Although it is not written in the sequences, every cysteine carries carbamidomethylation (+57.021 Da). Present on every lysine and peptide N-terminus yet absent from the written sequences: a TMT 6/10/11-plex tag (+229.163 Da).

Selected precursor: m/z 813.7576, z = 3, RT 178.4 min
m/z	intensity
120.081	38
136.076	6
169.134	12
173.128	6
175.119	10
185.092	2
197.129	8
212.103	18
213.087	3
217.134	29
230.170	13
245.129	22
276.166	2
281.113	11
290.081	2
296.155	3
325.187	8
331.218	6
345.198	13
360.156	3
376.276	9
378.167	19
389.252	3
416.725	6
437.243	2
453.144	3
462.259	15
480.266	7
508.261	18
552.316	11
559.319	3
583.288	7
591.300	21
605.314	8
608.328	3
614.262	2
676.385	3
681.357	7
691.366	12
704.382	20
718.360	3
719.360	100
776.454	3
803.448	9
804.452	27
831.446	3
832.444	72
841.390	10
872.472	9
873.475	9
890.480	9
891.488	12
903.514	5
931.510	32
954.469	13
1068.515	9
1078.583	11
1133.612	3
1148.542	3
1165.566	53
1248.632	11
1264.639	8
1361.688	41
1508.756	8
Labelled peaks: 719.360 is b4, 832.444 is b5, 1165.566 is y9, 1361.688 is y11, 120.081 is F immonium, 931.510 is b6, 217.134 is internal-FP-CO, 804.452 is a5, 245.129 is internal-FP, 591.300 is b3, 212.103 is internal-PN, 462.259 is b2, 230.170 is whole tag, 954.469 is y7, 691.366 is a4, 169.134 is internal-PV-CO, 1078.583 is b7, 552.316 is y4, 841.390 is y6, 175.119 is y1, 1068.515 is y8, 325.187 is internal-PNI, 197.129 is internal-PV, 1508.756 is y12, 1264.639 is y10, 583.288 is y9++, 681.357 is y5, 331.218 is b1, 136.076 is Y immonium, 903.514 is a6, 389.252 is y3, 453.144 is internal-CEY, 1148.542 is y9-NH3, 290.081 is internal-CE, 276.166 is y2, 614.262 is internal-PNICE
Candidate peptides: {"TMEQIVFPVPNICEYLTR": 0.99}
PTMs: only the fixed ones | Elemental formula: C107[13C]4H176N25[15N]O31S2 | Mass error: -1.3 ppm | Explained intensity: 75% | Bonds covered: 17 of 17 | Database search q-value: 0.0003 | Species: Homo sapiens | Observed mass: 2438.251 Da | Residues the ladder does not order: none

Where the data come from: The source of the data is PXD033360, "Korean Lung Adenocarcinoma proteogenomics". This sample is of Homo sapiens origin. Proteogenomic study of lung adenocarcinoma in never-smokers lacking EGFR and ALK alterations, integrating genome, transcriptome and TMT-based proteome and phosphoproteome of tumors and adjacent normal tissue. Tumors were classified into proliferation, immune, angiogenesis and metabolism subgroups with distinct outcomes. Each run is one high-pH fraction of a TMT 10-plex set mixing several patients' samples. Sample conditions: material: lung tissue; clinical group: never-smoker lung adenocarcinoma without EGFR or ALK alteration; extract: tryptic peptides, high-pH reversed-phase fraction, global proteome; fraction: 15. The proteins underwent trypsin digestion. Peptides were fragmented with HCD and the spectra were recorded on Q Exactive.